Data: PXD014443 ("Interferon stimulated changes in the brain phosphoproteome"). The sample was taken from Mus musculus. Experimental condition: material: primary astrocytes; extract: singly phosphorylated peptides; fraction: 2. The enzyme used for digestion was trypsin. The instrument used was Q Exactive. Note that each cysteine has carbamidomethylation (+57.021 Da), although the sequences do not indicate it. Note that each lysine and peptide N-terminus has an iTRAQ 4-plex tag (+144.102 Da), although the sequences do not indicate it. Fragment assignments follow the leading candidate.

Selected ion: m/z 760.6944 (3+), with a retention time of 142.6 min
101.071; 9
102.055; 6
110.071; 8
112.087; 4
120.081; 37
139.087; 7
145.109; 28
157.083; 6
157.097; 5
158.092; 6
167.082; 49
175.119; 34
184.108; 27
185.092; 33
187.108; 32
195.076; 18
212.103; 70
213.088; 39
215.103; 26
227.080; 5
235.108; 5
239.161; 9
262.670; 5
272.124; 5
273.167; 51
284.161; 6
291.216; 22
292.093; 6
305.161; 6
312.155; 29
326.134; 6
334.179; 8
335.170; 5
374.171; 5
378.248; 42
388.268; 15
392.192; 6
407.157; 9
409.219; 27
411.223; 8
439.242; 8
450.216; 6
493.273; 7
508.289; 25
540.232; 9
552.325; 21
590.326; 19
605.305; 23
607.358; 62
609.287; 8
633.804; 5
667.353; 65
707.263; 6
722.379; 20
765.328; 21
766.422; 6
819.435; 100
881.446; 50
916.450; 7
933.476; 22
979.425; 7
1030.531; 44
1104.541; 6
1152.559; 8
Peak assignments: 175.119 [y1 +R]; 409.219 [y3 +SF]; 508.289 [y4 +V]; 607.358 [y5 +V]; 722.379 [y6 +D]; 819.435 [y7 +P]; 933.476 [y8 +N]; 1030.531 [y9 +P]; 273.167 [b1 +Q]; 765.328 [b5]; 979.425 [b7 +VD]; 158.092 [y1-NH3]; 305.161 [y2-NH3]; 392.192 [y3-NH3]; 590.326 [y5-NH3]; 916.450 [y8-NH3]; 439.242 [b3-H3PO4]; 552.325 [b4-H3PO4]; 667.353 [b5-H3PO4]; 766.422 [b6-H3PO4]; 881.446 [b7-H3PO4]; 1152.559 [b10-H3PO4]; 157.097 [int VG]; 184.108 [int PN-CO]; 185.092 [int DP-CO]; 187.108 [int VS]; 212.103 [int PN]; 213.088 [int DP]; 215.103 [int DV]; 235.108 [int SF]; 272.124 [int DVG]; 312.155 [int PDV]; 411.223 [int PDVV]; 707.263 [int PS[Phospho]LDVD]; 101.071 [immonium Q]; 112.087 [immonium R-NH3]; 120.081 [immonium F]; 145.109 [cleaved tag]
Possible identities:
1. QPS[Phospho]LDVDVGDPNPDVVSFR, confident
Modified residues: phosphorylation on S3
Share of listed intensity explained: 77%
Cleavages seen: 11 of 18
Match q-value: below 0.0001
Protein: Dual specificity calcium/calmodulin-dependent 3',5'-cyclic nucleotide phosphodiesterase 1B (Pde1b, Q01065)
Protein positions: 463-481
Taxon: Mus musculus